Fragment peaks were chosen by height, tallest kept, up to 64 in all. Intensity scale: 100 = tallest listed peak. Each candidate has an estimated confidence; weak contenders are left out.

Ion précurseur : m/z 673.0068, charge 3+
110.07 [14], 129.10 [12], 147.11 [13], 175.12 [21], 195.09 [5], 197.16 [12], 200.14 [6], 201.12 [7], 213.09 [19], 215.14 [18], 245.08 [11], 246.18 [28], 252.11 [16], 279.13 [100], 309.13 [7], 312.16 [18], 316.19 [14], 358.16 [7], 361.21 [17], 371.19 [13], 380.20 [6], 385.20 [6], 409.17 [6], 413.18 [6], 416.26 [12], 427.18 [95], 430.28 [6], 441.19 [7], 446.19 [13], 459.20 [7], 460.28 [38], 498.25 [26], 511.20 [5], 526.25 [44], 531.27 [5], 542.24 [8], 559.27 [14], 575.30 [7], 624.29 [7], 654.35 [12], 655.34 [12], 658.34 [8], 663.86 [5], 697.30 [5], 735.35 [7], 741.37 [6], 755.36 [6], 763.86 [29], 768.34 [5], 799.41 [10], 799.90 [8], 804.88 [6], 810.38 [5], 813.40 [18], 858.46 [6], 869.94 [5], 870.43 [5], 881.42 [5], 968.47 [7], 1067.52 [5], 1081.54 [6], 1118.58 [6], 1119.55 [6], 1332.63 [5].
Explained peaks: {"279.13": "y2", "252.11": "b2", "309.13": "b3", "446.19": "b4", "559.27": "b5", "658.34": "b6", "380.20": "b7++", "858.46": "b8", "1332.63": "b13", "735.35": "b14++", "763.86": "b15++", "813.40": "b16++", "869.94": "b17++", "542.24": "b5-NH3", "741.37": "b7-H2O", "371.19": "b7-H2O++", "755.36": "b15-NH3++", "804.88": "b16-NH3++", "531.27": "a5", "110.07": "imm(H)"}
Ranking:
1. NHGHIVTVASVC(+57.02)GHGVIPY (99%)
PTMs: carbamidomethylation on C12 | Error: -0.7 ppm | Explained intensity: 34% | Bonds covered: 12 of 18 | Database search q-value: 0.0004 | Protein: 17beta-estradiol 17-dehydrogenase (HSD17B13, Q29RS1) | Protein positions: 163-181 | Precursor neutral mass: 2015.999 Da | Cleavage: one end was not made by the enzyme | Residues the ladder does not order: N1-H2, A9-G13, P18-Y19

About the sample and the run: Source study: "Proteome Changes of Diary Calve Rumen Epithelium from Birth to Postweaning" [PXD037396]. Sample from Bos taurus. Experimental condition: strain: Holstein; material: rumen epithelium. For digestion, trypsin was used. The peptide ions were fragmented by HCD; the mass spectrometer was Q Exactive HF.